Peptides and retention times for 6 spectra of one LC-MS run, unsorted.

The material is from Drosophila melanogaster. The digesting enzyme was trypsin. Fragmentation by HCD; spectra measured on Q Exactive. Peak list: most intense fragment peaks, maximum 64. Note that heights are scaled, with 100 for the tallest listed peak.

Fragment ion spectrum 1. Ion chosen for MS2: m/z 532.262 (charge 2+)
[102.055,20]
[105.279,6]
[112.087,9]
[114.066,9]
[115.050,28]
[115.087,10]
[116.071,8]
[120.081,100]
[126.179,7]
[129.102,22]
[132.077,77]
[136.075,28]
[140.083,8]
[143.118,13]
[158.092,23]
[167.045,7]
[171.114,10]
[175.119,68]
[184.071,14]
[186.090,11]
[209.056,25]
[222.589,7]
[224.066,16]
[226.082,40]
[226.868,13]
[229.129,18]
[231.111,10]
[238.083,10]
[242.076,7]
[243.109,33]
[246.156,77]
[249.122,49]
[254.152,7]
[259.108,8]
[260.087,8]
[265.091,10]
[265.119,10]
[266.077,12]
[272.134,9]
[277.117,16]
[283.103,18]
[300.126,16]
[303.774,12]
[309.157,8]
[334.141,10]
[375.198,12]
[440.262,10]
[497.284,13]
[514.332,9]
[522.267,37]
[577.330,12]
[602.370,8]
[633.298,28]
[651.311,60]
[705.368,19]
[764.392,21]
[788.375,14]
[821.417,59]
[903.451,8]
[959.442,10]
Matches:
#1 NQGIEFEAR | 0.99
What each peak is:
immonium E	102.055
immonium R-NH3	112.087
immonium F	120.081
int(GI-CO)	143.118
y1-NH3	158.092
int(GI)	171.114
y1	175.119
b2-NH3	226.082
y2-NH3	229.129
b2	243.109
y2	246.156
int(EF-CO)	249.122
int(EF-H2O)	259.108
a3	272.134
int(EF)	277.117
b3-NH3	283.103
b3	300.126
y3	375.198
y4	522.267
y5-H2O	633.298
y5	651.311
y6	764.392
y7	821.417
RT: 33.7 min

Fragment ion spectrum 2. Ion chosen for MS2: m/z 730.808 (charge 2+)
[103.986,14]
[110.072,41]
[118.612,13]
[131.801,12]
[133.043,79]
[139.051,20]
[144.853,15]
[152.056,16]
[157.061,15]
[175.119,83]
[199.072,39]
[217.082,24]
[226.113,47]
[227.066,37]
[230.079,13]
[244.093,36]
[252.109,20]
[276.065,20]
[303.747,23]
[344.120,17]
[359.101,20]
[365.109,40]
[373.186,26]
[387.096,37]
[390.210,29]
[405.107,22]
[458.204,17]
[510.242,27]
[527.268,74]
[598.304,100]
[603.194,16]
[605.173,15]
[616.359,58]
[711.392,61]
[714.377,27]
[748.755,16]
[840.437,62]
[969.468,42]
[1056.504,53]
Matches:
#1 EDC[Carbamidomethyl]SEELAHNTR | 0.99
What each peak is:
immonium H	110.072
immonium C(cam)	133.043
y1	175.119
a2	217.082
b2-H2O	227.066
int(HN)	252.109
int(DC[Carbamidomethyl])	276.065
y3-NH3	373.186
b3-H2O	387.096
y3	390.210
b3	405.107
y4-NH3	510.242
y4	527.268
y5	598.304
y6	711.392
y7	840.437
y8	969.468
y9	1056.504
RT: 17.6 min

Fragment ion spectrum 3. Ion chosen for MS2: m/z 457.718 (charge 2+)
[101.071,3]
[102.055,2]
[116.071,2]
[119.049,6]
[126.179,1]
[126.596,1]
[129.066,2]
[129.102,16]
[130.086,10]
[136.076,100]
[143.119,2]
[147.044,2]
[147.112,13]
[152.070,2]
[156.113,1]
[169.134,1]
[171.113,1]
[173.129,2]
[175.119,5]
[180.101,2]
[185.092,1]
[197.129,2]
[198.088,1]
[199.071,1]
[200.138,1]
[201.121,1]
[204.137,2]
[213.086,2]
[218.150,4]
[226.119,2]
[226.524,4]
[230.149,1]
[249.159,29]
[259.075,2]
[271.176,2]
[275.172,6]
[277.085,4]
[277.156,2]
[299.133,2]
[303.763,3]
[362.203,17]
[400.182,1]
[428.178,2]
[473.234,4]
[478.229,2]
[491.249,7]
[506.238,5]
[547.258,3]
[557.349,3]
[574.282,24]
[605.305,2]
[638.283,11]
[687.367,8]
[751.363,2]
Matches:
#1 YIM[Oxidation]ESGAK | 0.99
What each peak is:
int(GA-CO)	101.071
immonium E	102.055
int(GA)	129.066
y1-H2O	129.102
y1-NH3	130.086
immonium Y	136.076
y1	147.112
y2-H2O	200.138
y2-NH3	201.121
y2	218.150
a2	249.159
int(M[Oxidation]E-H2O)	259.075
y3	275.172
int(M[Oxidation]E)	277.085
b2	277.156
y4	362.203
y5-H2O	473.234
y5	491.249
y6-CH4SO	574.282
y6	638.283
y7-CH4SO	687.367
y7	751.363
RT: 24.3 min

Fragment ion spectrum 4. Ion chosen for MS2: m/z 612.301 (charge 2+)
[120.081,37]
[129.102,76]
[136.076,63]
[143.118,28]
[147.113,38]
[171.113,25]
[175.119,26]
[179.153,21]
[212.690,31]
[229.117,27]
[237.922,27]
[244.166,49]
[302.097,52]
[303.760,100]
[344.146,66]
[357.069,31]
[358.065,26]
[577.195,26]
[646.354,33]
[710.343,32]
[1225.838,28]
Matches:
#1 IDDAVFATM[Oxidation]PK | 0.99
What each peak is:
immonium F	120.081
y1-H2O	129.102
y1	147.113
b2	229.117
y2	244.166
int(DDA)	302.097
b3	344.146
y6-CH4SO	646.354
y6	710.343
RT: 49.5 min

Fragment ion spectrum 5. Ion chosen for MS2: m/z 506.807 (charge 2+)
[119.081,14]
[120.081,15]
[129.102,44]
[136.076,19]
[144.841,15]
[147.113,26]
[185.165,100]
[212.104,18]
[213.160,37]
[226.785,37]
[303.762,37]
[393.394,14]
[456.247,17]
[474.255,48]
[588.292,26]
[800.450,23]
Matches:
#1 LVIVNPTEK | 0.99
What each peak is:
y1-H2O	129.102
y1	147.113
a2	185.165
int(NP)	212.104
b2	213.160
y4-H2O	456.247
y4	474.255
y5	588.292
y7	800.450
RT: 36.9 min

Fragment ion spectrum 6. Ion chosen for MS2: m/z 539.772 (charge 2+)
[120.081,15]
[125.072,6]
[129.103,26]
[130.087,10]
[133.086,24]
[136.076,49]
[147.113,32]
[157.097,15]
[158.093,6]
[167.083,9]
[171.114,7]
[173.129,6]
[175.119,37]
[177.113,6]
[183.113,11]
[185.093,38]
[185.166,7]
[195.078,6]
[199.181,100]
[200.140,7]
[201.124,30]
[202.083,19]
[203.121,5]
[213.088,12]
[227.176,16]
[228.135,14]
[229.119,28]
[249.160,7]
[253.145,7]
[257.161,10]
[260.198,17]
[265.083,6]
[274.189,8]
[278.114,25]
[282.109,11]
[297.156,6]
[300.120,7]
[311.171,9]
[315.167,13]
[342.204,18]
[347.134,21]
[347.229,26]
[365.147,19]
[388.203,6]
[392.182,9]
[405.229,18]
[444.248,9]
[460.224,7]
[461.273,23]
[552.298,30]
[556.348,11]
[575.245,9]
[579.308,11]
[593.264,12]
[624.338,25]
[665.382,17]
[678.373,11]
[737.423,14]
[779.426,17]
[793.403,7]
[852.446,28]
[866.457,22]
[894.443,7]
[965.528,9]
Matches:
#1 DPSNLFMVR | 0.99
What each peak is:
immonium F	120.081
y1-NH3	158.093
y1	175.119
a2	185.093
b2-H2O	195.078
b2	213.088
y2-NH3	257.161
y2	274.189
b3-H2O	282.109
int(SNL-H2O)	297.156
b3	300.120
int(SNL)	315.167
y3-NH3	388.203
y3	405.229
y4	552.298
y5	665.382
y6	779.426
y7	866.457
Probable co-eluting peptide: ILDIYNSLK, charge 2, m/z 539.81; its peaks: y1 147.113, b2 227.176, y2 260.198, b3 342.204, y3 347.229, y4 461.273, y5 624.338, y6 737.423, y7 852.446, y8 965.528
RT: 51.3 min